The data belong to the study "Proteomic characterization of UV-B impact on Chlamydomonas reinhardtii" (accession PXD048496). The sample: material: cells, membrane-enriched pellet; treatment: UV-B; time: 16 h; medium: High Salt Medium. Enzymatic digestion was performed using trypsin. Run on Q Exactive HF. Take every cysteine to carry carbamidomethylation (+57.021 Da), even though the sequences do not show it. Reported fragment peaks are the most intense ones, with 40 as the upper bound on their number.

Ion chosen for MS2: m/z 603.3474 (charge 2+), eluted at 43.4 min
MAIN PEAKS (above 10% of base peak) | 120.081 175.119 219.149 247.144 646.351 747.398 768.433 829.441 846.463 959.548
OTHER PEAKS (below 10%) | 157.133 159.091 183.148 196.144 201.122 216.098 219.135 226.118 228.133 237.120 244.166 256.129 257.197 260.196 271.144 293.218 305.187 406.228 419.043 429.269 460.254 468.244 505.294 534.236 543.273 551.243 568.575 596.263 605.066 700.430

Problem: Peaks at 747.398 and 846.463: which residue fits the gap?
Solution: The spacing comes out at 99.065. That corresponds to valine (V), residue mass 99.068.

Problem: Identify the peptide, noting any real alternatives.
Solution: FVLVTSVGVER
Posterior probability: 99%
Other candidates: none in contention

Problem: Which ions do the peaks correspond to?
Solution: 120.081 [imm F], 175.119 [y1], 201.122 [int VT], 219.149 [a2], 247.144 [b2], 460.254 [y4], 646.351 [y6], 747.398 [y7], 829.441 [y8-17], 846.463 [y8], 959.548 [y9]